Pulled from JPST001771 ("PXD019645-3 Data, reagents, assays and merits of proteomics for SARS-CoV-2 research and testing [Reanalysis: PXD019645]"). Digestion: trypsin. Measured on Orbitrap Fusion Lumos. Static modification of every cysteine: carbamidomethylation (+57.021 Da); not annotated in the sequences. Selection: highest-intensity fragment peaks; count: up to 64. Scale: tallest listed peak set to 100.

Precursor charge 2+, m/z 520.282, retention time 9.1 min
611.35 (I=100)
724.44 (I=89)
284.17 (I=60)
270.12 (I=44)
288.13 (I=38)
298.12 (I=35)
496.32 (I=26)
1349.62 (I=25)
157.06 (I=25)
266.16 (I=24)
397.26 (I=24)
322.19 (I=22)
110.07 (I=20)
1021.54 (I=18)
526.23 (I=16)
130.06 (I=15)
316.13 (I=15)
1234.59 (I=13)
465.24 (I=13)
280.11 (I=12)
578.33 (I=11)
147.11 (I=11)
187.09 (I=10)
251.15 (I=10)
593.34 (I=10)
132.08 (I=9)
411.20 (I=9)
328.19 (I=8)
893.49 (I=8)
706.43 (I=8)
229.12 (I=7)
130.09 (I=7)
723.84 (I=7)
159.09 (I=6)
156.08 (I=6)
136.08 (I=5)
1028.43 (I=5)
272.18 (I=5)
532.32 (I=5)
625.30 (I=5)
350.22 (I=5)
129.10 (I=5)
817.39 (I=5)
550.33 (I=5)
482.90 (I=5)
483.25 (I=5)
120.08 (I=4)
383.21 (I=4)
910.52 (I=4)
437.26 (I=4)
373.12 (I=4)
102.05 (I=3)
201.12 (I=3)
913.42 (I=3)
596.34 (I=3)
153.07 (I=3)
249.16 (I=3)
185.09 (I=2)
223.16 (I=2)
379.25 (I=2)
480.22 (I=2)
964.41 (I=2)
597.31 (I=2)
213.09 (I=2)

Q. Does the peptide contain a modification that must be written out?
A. No, none.

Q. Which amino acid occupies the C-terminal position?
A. Lysine [K].

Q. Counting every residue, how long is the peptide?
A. 8 residues long.

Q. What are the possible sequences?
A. EWIDVIHK
Est. probability: 0.99
Could also be: none

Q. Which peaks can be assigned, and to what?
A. 102.05 is a1, 110.07 is imm(H), 129.10 is y1-H2O, 130.09 is y1-NH3, 147.11 is y1, 159.09 is imm(W), 201.12 is int ID-CO, 223.16 is int IH-CO, 229.12 is int ID, 251.15 is int IH, 266.16 is y2-H2O, 284.17 is y2, 288.13 is a2, 298.12 is b2-H2O, 316.13 is b2, 328.19 is int IDV, 350.22 is int VIH, 379.25 is y3-H2O, 397.26 is y3, 411.20 is b3-H2O, 465.24 is int DVIH, 496.32 is y4, 526.23 is b4-H2O, 593.34 is y5-H2O, 611.35 is y5, 625.30 is b5-H2O, 706.43 is y6-H2O, 724.44 is y6, 893.49 is y7-NH3, 910.52 is y7

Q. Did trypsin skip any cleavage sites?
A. Count: 0.

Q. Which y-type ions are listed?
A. y1, y2, y3, y4, y5, y6 and y7.

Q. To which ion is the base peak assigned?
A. m/z 611.35 is labelled y5, which refers to the last 5 residues (DVIHK), charge 1+.

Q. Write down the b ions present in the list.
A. b2.